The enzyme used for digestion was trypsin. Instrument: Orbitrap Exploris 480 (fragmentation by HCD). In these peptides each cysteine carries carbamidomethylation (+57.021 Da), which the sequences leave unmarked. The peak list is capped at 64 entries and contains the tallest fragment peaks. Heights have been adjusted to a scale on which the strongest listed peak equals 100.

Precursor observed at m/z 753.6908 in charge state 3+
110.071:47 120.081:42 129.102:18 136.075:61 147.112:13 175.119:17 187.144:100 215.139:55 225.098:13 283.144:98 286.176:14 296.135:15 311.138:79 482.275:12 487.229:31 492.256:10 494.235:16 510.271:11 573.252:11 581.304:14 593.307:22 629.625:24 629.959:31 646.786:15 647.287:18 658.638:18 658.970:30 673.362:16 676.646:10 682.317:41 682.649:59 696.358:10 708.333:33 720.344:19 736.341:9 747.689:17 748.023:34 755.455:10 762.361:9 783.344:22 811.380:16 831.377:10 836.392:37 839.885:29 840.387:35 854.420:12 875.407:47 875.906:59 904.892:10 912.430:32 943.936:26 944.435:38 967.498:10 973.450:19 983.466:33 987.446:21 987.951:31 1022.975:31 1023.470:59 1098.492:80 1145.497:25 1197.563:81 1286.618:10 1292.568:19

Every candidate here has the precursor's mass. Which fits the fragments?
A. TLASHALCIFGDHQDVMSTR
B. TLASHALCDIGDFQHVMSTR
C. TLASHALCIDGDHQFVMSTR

It is A, TLASHALCIFGDHQDVMSTR.

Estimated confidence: high
Ions assigned:
110.07  H immonium
120.08  F immonium
175.12  y1
187.14  a2
215.14  b2
225.10  internal SH
286.18  b3
296.14  internal ASH
487.23  y8(2+)
492.26  b5-H2O
494.24  y4
510.27  b5
573.25  y10(2+)
581.30  b6
593.31  y5
646.79  y11(2+)
647.29  y11(2+)+i
658.64  y17(3+)
658.97  y17(3+)+i
682.32  y18(3+)
682.65  y18(3+)+i
708.33  y6
747.69  p-H2O(3+)
748.02  p-NH3(3+)
783.34  y13(2+)
831.38  y14-NH3(2+)
836.39  y7
839.89  y14(2+)
840.39  y14(2+)+i
854.42  b8
875.41  y15(2+)
875.91  y15(2+)+i
943.94  y16(2+)
944.44  y16(2+)+i
967.50  b9
973.45  y8
987.45  y17(2+)
987.95  y17(2+)+i
1022.98  y18(2+)
1023.47  y18(2+)+i
1145.50  y10
1286.62  b12
1292.57  y11
Likely also present: YFVDATDEGYTVK (2+, m/z 754.36): y1 147.11, b2 311.14, y6 696.36, y7 811.38, y8 912.43, y9 983.47, y10 1098.49, y11 1197.56